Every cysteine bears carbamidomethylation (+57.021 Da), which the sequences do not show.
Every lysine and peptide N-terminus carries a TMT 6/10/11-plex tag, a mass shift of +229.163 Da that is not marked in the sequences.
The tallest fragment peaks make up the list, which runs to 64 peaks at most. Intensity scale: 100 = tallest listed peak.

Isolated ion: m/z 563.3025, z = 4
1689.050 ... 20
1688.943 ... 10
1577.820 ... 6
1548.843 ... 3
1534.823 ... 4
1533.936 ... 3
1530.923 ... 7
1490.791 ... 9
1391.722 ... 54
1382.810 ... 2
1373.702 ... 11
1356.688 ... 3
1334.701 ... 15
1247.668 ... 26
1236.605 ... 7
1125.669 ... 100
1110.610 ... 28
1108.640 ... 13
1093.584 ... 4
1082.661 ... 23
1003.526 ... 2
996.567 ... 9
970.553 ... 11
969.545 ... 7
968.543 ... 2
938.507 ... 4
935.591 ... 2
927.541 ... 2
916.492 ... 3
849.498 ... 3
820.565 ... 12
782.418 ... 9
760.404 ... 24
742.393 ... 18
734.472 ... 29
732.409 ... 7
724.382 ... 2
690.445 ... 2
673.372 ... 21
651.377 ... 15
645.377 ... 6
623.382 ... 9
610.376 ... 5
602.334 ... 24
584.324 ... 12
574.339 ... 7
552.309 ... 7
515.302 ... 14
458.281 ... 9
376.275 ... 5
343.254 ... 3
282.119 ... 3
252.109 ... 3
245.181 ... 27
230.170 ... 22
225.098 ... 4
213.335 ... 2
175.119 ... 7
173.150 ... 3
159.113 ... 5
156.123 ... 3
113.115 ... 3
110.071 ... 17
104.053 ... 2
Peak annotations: 175.12 y1 +R, 734.47 y4 +TTK, 849.50 y5 +D, 996.57 y6 +F, 1110.61 y7 +N, 1247.67 y8 +H, 1334.70 y9 +S, 1391.72 y10 +G, 1490.79 y11 +V, 1577.82 y12 +S, 343.25 b1 +L, 458.28 b2 +D, 515.30 b3 +G, 602.33 b4 +S, 673.37 b5 +A, 760.40 b6 +S, 916.49 b8 +VG, 1003.53 b9 +S, 1093.58 y7-NH3, 1373.70 y10-H2O, 584.32 b4-H2O, 742.39 b6-H2O, 1236.61 b11-H2O, 574.34 a4, 645.38 a5, 732.41 a6, 225.10 int. SH, 252.11 int. HN, 282.12 int. GSH, 110.07 imm H, 230.17 intact tag
Peptide: LDGSASVGSHNFDTTKR [high]
Calculated mass: 2249.1806 Da; Precursor error: +0.1 ppm; Explained intensity: 56%; Bond coverage: 14 of 16; Protein's organism: Homo sapiens; Order not shown by the fragments: T14-K16

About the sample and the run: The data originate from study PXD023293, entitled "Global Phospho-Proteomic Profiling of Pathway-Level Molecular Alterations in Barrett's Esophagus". Taxon: Homo sapiens. Conditions of this sample: material: esophageal biopsy; multiplexed: Barrett's esophagus, paired adjacent normal and non-Barrett's control biopsies. enzyme=trypsin. Mass spectrometer: Q Exactive HF-X. Charge deconvolution was applied to those fragments whose charge was readable.